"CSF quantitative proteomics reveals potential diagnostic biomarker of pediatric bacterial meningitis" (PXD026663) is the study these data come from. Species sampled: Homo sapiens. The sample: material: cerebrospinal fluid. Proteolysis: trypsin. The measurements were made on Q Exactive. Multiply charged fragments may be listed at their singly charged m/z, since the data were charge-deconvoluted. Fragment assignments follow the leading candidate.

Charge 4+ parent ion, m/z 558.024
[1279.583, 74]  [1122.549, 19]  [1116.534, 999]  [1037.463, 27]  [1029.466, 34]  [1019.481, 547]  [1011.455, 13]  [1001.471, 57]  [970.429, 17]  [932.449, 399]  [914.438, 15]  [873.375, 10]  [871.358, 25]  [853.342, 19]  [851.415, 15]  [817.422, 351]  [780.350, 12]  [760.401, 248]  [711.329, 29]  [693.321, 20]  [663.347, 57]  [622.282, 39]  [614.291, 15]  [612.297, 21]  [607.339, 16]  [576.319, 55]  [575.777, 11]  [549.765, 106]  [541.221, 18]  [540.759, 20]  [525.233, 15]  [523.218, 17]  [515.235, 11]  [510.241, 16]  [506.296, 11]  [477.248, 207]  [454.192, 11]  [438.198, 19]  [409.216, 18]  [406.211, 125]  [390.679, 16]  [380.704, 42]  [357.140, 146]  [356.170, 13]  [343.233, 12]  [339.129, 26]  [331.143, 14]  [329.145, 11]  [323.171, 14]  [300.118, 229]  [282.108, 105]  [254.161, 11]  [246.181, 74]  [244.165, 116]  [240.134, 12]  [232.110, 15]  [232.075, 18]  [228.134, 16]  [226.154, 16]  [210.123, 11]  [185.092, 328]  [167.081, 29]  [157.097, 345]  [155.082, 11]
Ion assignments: nothing assigned
Peptide: unassigned
Neutral mass: 2228.067 Da